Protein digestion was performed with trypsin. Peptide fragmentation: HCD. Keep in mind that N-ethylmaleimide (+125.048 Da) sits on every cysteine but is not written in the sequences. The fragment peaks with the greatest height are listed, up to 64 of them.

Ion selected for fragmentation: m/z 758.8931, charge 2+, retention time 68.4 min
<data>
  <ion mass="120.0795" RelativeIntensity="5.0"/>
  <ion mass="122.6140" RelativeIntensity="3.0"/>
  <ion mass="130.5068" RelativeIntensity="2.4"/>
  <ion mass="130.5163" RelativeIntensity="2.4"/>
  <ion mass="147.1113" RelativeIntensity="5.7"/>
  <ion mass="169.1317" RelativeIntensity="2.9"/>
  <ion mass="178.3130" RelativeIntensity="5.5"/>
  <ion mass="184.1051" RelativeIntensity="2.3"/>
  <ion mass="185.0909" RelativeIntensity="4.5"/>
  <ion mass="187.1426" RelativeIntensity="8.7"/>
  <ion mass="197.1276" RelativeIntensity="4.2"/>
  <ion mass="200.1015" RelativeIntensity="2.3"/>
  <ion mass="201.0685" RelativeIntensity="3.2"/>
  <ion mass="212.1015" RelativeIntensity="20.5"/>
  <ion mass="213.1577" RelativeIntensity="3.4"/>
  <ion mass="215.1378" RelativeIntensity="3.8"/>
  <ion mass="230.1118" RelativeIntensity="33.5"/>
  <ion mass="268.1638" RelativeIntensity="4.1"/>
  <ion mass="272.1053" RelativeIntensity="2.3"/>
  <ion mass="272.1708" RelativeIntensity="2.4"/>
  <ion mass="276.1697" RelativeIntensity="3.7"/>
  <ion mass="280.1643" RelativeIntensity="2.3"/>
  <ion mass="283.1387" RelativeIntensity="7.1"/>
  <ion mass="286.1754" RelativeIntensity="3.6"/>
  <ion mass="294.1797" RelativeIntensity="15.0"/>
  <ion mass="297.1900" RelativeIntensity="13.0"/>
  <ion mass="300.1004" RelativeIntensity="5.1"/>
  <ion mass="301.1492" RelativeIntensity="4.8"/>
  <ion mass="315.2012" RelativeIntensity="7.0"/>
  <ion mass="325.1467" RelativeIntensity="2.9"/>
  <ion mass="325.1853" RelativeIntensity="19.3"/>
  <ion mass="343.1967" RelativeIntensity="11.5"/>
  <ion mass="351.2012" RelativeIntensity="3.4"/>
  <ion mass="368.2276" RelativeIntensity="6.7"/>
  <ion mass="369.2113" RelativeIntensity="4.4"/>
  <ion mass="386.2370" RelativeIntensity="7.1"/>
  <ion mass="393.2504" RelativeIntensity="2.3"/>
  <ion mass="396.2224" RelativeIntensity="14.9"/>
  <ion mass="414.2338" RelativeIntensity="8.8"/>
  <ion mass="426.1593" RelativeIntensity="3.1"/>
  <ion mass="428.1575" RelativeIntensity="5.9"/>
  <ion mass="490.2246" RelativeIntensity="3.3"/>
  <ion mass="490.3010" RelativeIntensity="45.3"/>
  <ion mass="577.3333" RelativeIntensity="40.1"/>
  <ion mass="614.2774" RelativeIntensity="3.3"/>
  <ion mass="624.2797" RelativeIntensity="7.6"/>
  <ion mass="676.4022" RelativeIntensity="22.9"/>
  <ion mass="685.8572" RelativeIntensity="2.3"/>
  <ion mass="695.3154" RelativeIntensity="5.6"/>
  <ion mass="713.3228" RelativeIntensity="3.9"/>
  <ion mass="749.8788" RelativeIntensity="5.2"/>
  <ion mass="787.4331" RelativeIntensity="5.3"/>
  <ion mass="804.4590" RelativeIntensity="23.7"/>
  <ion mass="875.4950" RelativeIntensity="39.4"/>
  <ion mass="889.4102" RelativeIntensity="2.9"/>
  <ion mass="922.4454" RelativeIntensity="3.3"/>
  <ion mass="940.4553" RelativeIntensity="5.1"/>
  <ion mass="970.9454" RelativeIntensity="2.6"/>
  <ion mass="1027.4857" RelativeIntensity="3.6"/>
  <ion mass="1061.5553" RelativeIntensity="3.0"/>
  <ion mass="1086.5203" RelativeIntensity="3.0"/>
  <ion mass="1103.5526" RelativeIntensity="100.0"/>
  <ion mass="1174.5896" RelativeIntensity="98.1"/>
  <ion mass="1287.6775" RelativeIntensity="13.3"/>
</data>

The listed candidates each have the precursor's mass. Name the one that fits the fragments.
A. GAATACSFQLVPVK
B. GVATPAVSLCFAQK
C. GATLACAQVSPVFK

Select C (GATLACAQVSPVFK). The b and y ions that match come to 3 for A, 1 for B and 17 for C.

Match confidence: 99%
Peak labels: 147.1113 (y1+), 294.1797 (y2+), 393.2504 (y3+), 490.3010 (y4+), 577.3333 (y5+), 676.4022 (y6+), 804.4590 (y7+), 875.4950 (y8+), 1103.5526 (y9+), 1174.5896 (y10+), 1287.6775 (y11+), 230.1118 (b3+), 343.1967 (b4+), 414.2338 (b5+), 713.3228 (b7+), 940.4553 (b9+), 1027.4857 (b10+), 276.1697 (y2-H2O+), 787.4331 (y7-NH3+), 1086.5203 (y9-NH3+), 685.8572 (y12-H2O++), 212.1015 (b3-H2O+), 325.1853 (b4-H2O+), 396.2224 (b5-H2O+), 624.2797 (b6-H2O+), 695.3154 (b7-H2O+), 922.4454 (b9-H2O+), 315.2012 (a4+), 386.2370 (a5+), 169.1317 (int. PV-CO), 185.0909 (int. SP), 187.1426 (int. TL-CO), 197.1276 (int. PV), 200.1015 (int. AQ), 215.1378 (int. TL), 268.1638 (int. ATL-H2O), 272.1053 (int. AC-CO), 286.1754 (int. ATL), 300.1004 (int. AC), 428.1575 (int. CAQ), 120.0795 (immonium F)